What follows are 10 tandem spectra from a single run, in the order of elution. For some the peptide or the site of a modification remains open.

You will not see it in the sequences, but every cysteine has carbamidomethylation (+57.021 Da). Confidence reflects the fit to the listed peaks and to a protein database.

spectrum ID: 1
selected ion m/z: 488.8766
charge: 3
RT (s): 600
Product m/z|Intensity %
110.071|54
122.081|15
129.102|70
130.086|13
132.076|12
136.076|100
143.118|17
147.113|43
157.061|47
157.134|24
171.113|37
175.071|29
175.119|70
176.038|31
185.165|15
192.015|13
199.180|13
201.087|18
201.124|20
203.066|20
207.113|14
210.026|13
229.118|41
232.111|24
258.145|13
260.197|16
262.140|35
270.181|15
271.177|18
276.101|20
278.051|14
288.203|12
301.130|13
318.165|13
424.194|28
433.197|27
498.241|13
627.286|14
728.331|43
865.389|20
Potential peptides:
* SDYAYHTEAHDR	almost certain, 99%
PTMs: none
Labelled peaks: imm Y = 136.076, y1 = 175.119, imm H = 110.071, y6 = 728.331, a2 = 175.071, y7-H2O^2+ = 424.194, y7^2+ = 433.197, b2 = 203.066, y7 = 865.389, y5 = 627.286, y4 = 498.241

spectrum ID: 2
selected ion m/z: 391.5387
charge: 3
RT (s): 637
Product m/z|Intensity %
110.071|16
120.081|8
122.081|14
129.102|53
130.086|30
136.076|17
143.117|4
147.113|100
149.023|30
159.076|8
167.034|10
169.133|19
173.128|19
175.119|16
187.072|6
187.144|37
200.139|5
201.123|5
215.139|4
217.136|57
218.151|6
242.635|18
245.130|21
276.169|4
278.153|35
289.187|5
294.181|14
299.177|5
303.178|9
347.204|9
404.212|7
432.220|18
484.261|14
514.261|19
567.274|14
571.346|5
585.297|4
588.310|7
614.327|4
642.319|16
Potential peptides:
* RLEDAGVEQR	highly likely, 90%
PTMs: none
Labelled peaks: b4 = 514.261, y3 = 432.220, b6 = 642.319, y1 = 175.119, y2 = 303.178, y5 = 588.310, b5 = 585.297, a6 = 614.327

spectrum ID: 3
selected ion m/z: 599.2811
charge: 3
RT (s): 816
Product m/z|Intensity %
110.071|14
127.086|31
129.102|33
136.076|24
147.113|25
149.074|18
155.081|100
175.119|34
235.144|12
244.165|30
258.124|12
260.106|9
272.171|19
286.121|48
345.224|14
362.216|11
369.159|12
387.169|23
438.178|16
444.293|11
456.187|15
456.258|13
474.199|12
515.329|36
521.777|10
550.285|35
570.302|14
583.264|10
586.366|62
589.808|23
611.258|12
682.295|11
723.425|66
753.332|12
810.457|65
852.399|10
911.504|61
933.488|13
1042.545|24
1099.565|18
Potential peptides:
* MQQNAENNAKVEYEK	about even, 60%
Labelled peaks: y1-H2O = 129.102, y1 = 147.113, imm Y = 136.076, b2 = 260.106

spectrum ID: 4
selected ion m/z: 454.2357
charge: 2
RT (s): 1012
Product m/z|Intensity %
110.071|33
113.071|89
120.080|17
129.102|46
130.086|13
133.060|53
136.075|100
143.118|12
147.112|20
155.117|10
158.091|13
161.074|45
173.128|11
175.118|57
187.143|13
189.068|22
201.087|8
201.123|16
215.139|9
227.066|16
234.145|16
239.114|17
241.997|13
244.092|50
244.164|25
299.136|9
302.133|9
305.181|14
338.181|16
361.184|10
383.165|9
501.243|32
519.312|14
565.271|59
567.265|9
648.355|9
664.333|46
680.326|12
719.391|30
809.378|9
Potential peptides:
* GMAETLASK	highly likely, 90%
PTMs: none
Labelled peaks: y1-H2O = 129.102, a2 = 161.074, y7 = 719.391, b2 = 189.068, y1 = 147.112, y4-NH3^2+ = 201.123, y2 = 234.145, y5 = 519.312, y3 = 305.181, y1-NH3 = 130.086, y6 = 648.355

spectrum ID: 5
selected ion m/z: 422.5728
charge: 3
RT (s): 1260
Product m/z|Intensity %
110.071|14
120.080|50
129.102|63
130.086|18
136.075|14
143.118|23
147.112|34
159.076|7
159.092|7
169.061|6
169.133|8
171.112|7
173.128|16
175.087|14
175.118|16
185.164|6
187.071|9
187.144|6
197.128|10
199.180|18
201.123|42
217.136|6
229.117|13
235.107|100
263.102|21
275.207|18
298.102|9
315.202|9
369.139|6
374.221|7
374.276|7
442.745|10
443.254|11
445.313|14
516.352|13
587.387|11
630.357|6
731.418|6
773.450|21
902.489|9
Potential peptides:
* ILMSQHIGAPAK	highly likely, 90%
PTMs: none
Labelled peaks: y1-H2O = 129.102, y2-NH3 = 201.123, y1 = 147.112, y1-NH3 = 130.086, a2 = 199.180, imm H = 110.071, y5 = 443.254, y3 = 315.202

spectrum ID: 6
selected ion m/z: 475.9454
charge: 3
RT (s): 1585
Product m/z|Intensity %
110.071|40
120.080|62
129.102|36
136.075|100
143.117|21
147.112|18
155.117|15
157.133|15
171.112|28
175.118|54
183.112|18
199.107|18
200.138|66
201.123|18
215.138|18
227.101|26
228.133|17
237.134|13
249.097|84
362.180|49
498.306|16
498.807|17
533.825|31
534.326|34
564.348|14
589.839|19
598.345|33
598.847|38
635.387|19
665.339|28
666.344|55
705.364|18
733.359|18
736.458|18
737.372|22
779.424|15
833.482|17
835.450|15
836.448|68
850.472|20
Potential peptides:
* VHEKVPTAYLLR	highly likely, 90%
PTMs: none
Labelled peaks: imm Y = 136.075, y1 = 175.118, imm H = 110.071, y5 = 635.387, y7 = 833.482, y4 = 564.348, b2 = 237.134

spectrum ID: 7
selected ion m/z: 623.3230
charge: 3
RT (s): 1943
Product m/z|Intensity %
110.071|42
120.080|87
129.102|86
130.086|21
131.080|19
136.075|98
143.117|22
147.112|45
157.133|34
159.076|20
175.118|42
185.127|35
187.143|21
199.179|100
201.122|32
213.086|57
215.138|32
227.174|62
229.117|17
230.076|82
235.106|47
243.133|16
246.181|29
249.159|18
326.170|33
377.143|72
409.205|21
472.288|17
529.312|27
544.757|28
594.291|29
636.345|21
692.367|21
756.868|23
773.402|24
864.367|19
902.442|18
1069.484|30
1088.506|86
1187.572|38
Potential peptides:
* ILEPDIVGEEHYQVAR	almost certain, 99%
PTMs: none
Labelled peaks: a2 = 199.179, imm Y = 136.075, y9 = 1088.506, b2 = 227.174, imm H = 110.071, y1 = 175.118, y10 = 1187.572, int. PDI = 326.170, y10^2+ = 594.291, y9^2+ = 544.757, y6 = 773.402, y13^2+ = 756.868, y5 = 636.345, y7 = 902.442

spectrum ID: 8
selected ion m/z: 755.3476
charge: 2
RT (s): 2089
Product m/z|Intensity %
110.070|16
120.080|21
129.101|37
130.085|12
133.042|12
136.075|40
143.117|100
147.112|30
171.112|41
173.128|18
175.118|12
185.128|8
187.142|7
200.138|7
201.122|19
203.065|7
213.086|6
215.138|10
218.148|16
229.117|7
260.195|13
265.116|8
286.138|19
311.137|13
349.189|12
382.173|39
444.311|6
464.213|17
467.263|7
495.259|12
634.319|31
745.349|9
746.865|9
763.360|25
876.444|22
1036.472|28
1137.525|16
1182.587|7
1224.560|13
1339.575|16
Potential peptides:
* GIDSTCLEGLDMAK	almost certain, 99%
PTMs: only the fixed ones
Labelled peaks: a2 = 143.117, b2 = 171.112, y1-H2O = 129.101, y6 = 634.319, y1 = 147.112, y9 = 1036.472, y7 = 763.360, y8 = 876.444, b3 = 286.138, y2-NH3 = 201.122, y4 = 464.213, y2 = 218.148, y10 = 1137.525, y12 = 1339.575, y11 = 1224.560, imm C(cam) = 133.042, y1-NH3 = 130.085, y3 = 349.189, y7-H2O = 745.349, int. ID = 229.117, int. DS = 203.065, y2-H2O = 200.138

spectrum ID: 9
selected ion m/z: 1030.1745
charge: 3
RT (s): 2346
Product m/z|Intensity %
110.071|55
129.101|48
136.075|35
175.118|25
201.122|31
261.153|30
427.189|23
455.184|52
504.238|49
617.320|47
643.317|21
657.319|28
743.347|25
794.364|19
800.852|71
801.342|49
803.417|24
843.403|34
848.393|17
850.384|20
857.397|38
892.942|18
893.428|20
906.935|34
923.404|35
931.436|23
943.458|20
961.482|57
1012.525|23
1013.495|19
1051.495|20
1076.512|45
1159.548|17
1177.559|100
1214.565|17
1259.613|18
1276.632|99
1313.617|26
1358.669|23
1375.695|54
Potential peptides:
* TSEHPEIEKYVGDDIVVTDGTSVLGADNK	almost certain, 99%
PTMs: none
Labelled peaks: y12 = 1177.559, y13 = 1276.632, b14^2+ = 800.852, y10 = 961.482, imm H = 110.071, y14 = 1375.695, b4 = 455.184, y5 = 504.238, y1-H2O = 129.101, y6 = 617.320, y11 = 1076.512, b15^2+ = 857.397, imm Y = 136.075, b8 = 923.404, b16^2+ = 906.935, int. VT = 201.122, y2 = 261.153, b11^2+ = 657.319, b11 = 1313.617, b13^2+ = 743.347, y8 = 803.417, y14-NH3 = 1358.669, a4 = 427.189, b9 = 1051.495, b7 = 794.364, y13-NH3 = 1259.613, b10 = 1214.565, y12-H2O = 1159.548, b15-H2O^2+ = 848.393

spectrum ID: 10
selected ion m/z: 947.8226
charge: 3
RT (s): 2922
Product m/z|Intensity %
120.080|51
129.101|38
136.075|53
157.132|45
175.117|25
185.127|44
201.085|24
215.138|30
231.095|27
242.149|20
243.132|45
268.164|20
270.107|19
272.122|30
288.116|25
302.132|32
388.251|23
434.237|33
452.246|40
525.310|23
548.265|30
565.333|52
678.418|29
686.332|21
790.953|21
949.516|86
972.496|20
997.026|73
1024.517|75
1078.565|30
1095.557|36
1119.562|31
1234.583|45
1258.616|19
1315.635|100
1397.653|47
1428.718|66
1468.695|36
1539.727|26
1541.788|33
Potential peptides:
* AITEAEAYPGPSLIIGYAPCELHGIAK	highly likely, 90%
PTMs: only the fixed ones
Labelled peaks: y12 = 1315.635, y9 = 1024.517, y19^2+ = 997.026, y13 = 1428.718, imm Y = 136.075, int. PGPSLI = 565.333, a2 = 157.132, int. EL = 243.132, b2 = 185.127, int. PGPSL = 452.246, y1-H2O = 129.101, y10 = 1095.557, int. TEA = 302.132, int. AEA = 272.122, int. IT = 215.138, y20^2+ = 1078.565, int. TE = 231.095, int. EA = 201.085, y4 = 388.251, y5 = 525.310, b7 = 686.332, int. GIA = 242.149, b3-H2O = 268.164, y11 = 1258.616

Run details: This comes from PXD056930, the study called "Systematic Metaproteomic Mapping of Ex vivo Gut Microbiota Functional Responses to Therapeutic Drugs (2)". Protease used: trypsin. MS instrument: Orbitrap Exploris 480 | fragmentation: HCD.